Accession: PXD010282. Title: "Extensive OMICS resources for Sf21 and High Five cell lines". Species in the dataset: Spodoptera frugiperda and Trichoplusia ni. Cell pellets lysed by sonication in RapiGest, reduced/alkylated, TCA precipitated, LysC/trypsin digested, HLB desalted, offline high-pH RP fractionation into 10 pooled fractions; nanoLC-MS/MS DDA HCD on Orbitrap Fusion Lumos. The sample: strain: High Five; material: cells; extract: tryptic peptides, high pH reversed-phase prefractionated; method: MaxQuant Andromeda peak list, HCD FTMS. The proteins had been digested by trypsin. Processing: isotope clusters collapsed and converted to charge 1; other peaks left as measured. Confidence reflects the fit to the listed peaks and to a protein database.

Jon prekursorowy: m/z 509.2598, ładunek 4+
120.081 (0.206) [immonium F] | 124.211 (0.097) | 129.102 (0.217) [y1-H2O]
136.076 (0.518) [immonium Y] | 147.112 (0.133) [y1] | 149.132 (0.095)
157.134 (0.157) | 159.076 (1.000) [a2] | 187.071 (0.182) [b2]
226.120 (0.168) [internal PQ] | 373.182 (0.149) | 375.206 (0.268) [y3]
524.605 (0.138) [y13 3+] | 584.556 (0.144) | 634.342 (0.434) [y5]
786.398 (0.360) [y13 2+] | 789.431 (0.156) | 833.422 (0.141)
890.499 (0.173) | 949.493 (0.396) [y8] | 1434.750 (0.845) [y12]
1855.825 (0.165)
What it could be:
* DAYIHPQFITDVMKPMK (90%)
Formula: C93H144N22O25S2 | Calculated mass: 2033.0114 Da | Precursor error: -0.7 ppm | Intensity explained: 79% | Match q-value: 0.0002